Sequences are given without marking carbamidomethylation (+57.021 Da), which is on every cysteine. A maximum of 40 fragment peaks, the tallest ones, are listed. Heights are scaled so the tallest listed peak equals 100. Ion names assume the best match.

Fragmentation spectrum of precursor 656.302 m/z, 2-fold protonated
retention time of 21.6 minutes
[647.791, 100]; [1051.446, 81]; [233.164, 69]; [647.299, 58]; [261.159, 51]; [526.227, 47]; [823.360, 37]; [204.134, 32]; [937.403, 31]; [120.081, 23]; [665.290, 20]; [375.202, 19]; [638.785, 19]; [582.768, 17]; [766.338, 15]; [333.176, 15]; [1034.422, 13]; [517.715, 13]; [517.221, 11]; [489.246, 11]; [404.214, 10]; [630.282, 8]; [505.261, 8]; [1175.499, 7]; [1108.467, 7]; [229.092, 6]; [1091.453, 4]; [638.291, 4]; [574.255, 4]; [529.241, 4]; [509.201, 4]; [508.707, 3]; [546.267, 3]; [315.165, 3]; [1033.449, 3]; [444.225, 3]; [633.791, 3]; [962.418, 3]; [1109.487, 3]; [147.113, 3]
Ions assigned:
m/z 147.11: y1 +K
m/z 204.13: y2 +G
m/z 333.18: y3 +E
m/z 404.21: y4 +A
m/z 505.26: y5 +T
m/z 665.29: y6 +C
m/z 766.34: y7 +T
m/z 823.36: y8 +G
m/z 937.40: y9 +N
m/z 1051.45: y10 +N
m/z 526.23: y10 2+
m/z 582.77: y11 2+ +L
m/z 261.16: b2 +FL
m/z 375.20: b3 +N
m/z 489.25: b4 +N
m/z 546.27: b5 +G
m/z 1108.47: b10
m/z 315.17: y3-H2O
m/z 1034.42: y10-NH3
m/z 517.22: y10-H2O 2+
m/z 517.72: y10-NH3 2+
m/z 574.26: y11-NH3 2+
m/z 529.24: b5-NH3
m/z 630.28: b6-NH3
m/z 1091.45: b10-NH3
m/z 233.16: a2
m/z 647.30: precursor-H2O 2+
m/z 647.79: precursor-NH3 2+
m/z 229.09: int(NN)
m/z 120.08: imm(F)
Best candidate: FLNNGTCTAEGK
Confidence: 99%
Mods: only the fixed ones; Monoisotopic mass: 1310.5925 Da; Measured neutral mass: 1310.589 Da

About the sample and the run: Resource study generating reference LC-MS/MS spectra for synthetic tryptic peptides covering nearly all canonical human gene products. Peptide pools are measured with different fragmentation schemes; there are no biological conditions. Sample conditions: run type: standard. Frag. method: HCD. The peptides are synthetic standards.